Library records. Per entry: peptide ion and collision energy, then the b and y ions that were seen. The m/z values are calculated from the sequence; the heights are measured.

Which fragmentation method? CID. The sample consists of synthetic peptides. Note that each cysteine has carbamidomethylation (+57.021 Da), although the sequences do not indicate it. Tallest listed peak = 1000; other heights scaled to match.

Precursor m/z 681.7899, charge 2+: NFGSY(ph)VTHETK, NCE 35
> 248.1605/210 y2
> 262.1186/240 b2
> 308.1585/10 y5²⁺
> 319.1401/70 b3
> 357.6927/290 y6²⁺
> 377.2031/70 y3
> 406.1721/80 b4
> 479.2075/60 y7²⁺
> 493.6920/60 b8²⁺
> 514.2620/190 y4
> 522.7235/140 y8²⁺
> 551.2343/940 y9²⁺
> 558.2133/100 b9²⁺
> 608.7372/250 b10²⁺
> 615.3097/440 y5
> 624.7684/620 y10²⁺
> 649.2018/430 b5
> 714.3781/270 y6
> 748.2702/70 b6
> 849.3179/80 b7
> 957.4077/250 y7
> 986.3768/150 b8
> 1044.4398/260 y8
> 1101.4612/1000 y9
> 1115.4193/280 b9
> 1216.4670/100 b10

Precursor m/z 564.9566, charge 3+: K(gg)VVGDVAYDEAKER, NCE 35
> 175.1190/40 y1
> 216.6319/10 y3²⁺
> 252.1505/30 y4²⁺
> 304.1616/40 y2
> 307.1689/50 b5²⁺
> 316.6718/30 y5²⁺
> 342.2136/180 b2
> 356.7030/10 b6²⁺
> 374.1852/40 y6²⁺
> 432.2565/80 y3
> 441.2820/160 b3
> 455.7169/180 y7²⁺
> 473.7533/30 b8²⁺
> 491.2354/100 y8²⁺
> 498.3035/70 b4
> 503.2936/120 y4
> 531.2667/50 b9²⁺
> 540.7697/190 y9²⁺
> 595.7880/20 b10²⁺
> 598.2831/40 y10²⁺
> 613.3304/80 b5
> 626.7938/560 y11²⁺
> 631.3066/90 b11²⁺
> 632.3362/80 y5
> 676.3281/1000 y12²⁺
> 695.3541/20 b12²⁺
> 712.3988/70 b6
> 725.8622/170 y13²⁺
> 747.3632/180 y6
> 759.8754/60 b13²⁺
> 783.4359/120 b7
> 910.4265/100 y7
> 946.4993/10 b8
> 981.4636/50 y8
> 1061.5262/20 b9

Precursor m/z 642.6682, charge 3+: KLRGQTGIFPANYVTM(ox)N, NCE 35
> 280.0962/70 y2
> 381.1439/170 y3
> 427.7640/160 b8²⁺
> 480.2122/30 y4
> 501.2982/220 b9²⁺
> 549.8246/30 b10²⁺
> 583.3674/20 b5
> 585.3431/60 b11²⁺
> 723.8962/170 b13²⁺
> 757.3185/20 y6
> 773.4304/1000 b14²⁺
> 823.9543/510 b15²⁺
> 854.5207/20 b8
> 897.4720/820 b16²⁺
> 899.4512/110 y16²⁺
> 925.4084/120 y8
> 1001.5891/20 b9
> 1072.4768/40 y9

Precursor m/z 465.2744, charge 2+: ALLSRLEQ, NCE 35
> 147.0764/180 y1
> 185.1284/380 b2
> 276.1190/80 y2
> 298.2125/160 b3
> 373.2138/710 y6²⁺
> 385.2445/80 b4
> 389.2031/70 y3
> 392.2398/40 b7²⁺
> 429.7558/70 y7²⁺
> 541.3456/110 b5
> 545.3042/100 y4
> 632.3362/600 y5
> 654.4297/250 b6
> 745.4203/1000 y6
> 783.4723/640 b7

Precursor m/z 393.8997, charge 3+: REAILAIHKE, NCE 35
> 148.0604/40 y1
> 207.1108/60 y3²⁺
> 263.6528/190 y4²⁺
> 276.1554/120 y2
> 286.1510/30 b2
> 292.1818/50 b5²⁺
> 299.1714/300 y5²⁺
> 327.7003/100 b6²⁺
> 355.7134/310 y6²⁺
> 357.1881/210 b3
> 384.2423/90 b7²⁺
> 413.2143/440 y3
> 452.7718/140 b8²⁺
> 470.2722/1000 b4
> 512.2953/10 y9²⁺
> 516.8193/200 b9²⁺
> 526.2984/700 y4
> 583.3562/440 b5
> 597.3355/580 y5
> 654.3933/310 b6
> 710.4196/90 y6
> 767.4774/70 b7

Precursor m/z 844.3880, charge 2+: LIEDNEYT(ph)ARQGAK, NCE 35
> 275.1714/40 y3
> 356.2180/50 b3
> 403.2299/160 y4
> 406.1947/30 y7²⁺
> 471.2449/220 b4
> 552.2477/20 y9²⁺
> 559.3311/490 y5
> 585.2878/190 b5
> 609.2692/590 y10²⁺
> 630.3682/1000 y6
> 643.2767/270 b10²⁺
> 666.7827/620 y11²⁺
> 707.3060/160 b11²⁺
> 714.3304/560 b6
> 731.3040/430 y12²⁺
> 735.8167/110 b12²⁺
> 771.3352/290 b13²⁺
> 787.8459/570 y13²⁺
> 811.3822/410 y7
> 877.3938/190 b7
> 974.4455/160 y8
> 1058.4078/20 b8
> 1103.4882/100 y9
> 1129.4449/30 b9
> 1217.5310/270 y10
> 1285.5460/360 b10
> 1332.5580/90 y11
> 1461.6006/70 y12
> 1470.6261/70 b12
> 1541.6632/90 b13

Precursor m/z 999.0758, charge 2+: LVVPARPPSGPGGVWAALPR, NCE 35
> 456.2929/20 y4
> 487.7927/10 b10²⁺
> 512.2903/10 y10²⁺
> 527.3300/20 y5
> 536.3191/10 b11²⁺
> 540.8011/10 y11²⁺
> 593.3406/10 b13²⁺
> 632.8435/10 y13²⁺
> 636.4191/160 b6
> 642.8748/10 b14²⁺
> 681.3699/260 y14²⁺
> 713.4093/40 y6
> 735.9144/30 b15²⁺
> 759.4204/40 y15²⁺
> 771.4330/40 b16²⁺
> 794.9390/30 y16²⁺
> 806.9515/40 b17²⁺
> 812.4777/40 y7
> 830.5247/20 b8
> 843.4653/140 y17²⁺
> 863.4936/40 b18²⁺
> 869.4992/30 y8
> 892.9996/50 y18²⁺
> 912.0200/40 b19²⁺
> 917.5567/70 b9
> 926.5207/40 y9
> 942.5338/50 y19²⁺
> 974.5782/70 b10
> 1023.5734/70 y10
> 1071.6310/20 b11
> 1080.5948/80 y11
> 1128.6523/20 b12
> 1167.6270/60 y12
> 1185.6738/20 b13
> 1264.6797/80 y13
> 1284.7423/50 b14
> 1361.7324/1000 y14
> 1470.8217/30 b15
> 1541.8588/40 b16
> 1612.8959/60 b17
> 1725.9799/140 b18
> 1823.0326/20 b19

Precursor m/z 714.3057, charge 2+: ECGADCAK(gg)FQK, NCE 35
> 275.1714/80 y2
> 290.0805/90 b2
> 347.1020/20 b3
> 368.2110/10 y5²⁺
> 418.1391/30 b4
> 422.2398/670 y3
> 448.2263/60 y6²⁺
> 505.7398/10 y7²⁺
> 533.1660/150 b5
> 541.2584/80 y8²⁺
> 569.7691/280 y9²⁺
> 577.2237/50 b9²⁺
> 641.2530/160 b10²⁺
> 649.7844/1000 y10²⁺
> 664.3777/580 y4
> 693.1967/250 b6
> 735.4148/330 y5
> 764.2338/110 b7
> 895.4454/560 y6
> 1006.3717/150 b8
> 1010.4724/460 y7
> 1081.5095/50 y8
> 1138.5310/300 y9
> 1153.4401/90 b9
> 1281.4987/190 b10
> 1298.5616/320 y10